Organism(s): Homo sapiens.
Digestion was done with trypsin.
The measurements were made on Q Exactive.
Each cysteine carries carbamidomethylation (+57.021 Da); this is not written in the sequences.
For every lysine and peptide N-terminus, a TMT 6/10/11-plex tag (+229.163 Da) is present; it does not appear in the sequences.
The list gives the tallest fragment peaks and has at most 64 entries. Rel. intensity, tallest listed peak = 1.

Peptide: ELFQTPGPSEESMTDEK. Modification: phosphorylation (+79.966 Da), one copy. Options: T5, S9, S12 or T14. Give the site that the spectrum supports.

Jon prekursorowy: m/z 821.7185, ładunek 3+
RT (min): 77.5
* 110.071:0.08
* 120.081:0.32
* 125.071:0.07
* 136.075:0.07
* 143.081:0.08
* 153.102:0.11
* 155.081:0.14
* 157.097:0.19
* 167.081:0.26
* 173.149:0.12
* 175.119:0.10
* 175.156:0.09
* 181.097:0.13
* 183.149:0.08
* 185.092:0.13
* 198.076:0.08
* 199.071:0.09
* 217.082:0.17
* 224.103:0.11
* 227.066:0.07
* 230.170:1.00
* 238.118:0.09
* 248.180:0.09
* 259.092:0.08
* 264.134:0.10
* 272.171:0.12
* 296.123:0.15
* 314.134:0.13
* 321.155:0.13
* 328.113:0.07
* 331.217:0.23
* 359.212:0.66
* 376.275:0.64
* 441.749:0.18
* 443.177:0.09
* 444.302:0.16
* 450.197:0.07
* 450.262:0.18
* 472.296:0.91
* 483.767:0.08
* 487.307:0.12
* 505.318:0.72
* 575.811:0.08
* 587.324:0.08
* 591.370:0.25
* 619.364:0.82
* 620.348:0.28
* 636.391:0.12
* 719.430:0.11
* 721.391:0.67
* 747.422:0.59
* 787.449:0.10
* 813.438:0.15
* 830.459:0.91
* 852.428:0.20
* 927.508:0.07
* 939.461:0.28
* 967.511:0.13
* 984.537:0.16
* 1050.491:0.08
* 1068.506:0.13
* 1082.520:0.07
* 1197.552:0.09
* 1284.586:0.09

The ion evidence from b7 at 1082.520 and y9 at 1284.586 matches a modified T5 and not a modification on S9. The signal assigned to y6 at 939.461, y7 at 1068.506 and y9 at 1284.586 is compatible with T5 and not with S12. Putting the modification on T5 matches y4 at 721.391, y5 at 852.428 and y6 at 939.461; putting it on T14 does not. Answer: T5 (ELFQT[+79.9663]PGPSEESMTDEK).

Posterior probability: 0.99
Assigned peaks:
imm F: 120.08
PG internal: 155.08
PS-CO internal: 157.10
PS-H2O internal: 167.08
PS internal: 185.09
SE-H2O internal: 199.07
SE internal: 217.08
whole tag: 230.17
EE internal: 259.09
PSE-H2O internal: 296.12
PSE internal: 314.13
a1: 331.22
b1: 359.21
y1: 376.28
PSEE internal: 443.18
a2: 444.30
b2: 472.30
y2-H2O: 487.31
y2: 505.32
a3: 591.37
b3: 619.36
y3: 620.35
a4: 719.43
y4: 721.39
b4: 747.42
b5-H3PO4: 830.46
y5: 852.43
b6-H3PO4: 927.51
y6: 939.46
b7-H3PO4: 984.54
y7-H2O: 1050.49
y7: 1068.51
b7: 1082.52
y8: 1197.55
y9: 1284.59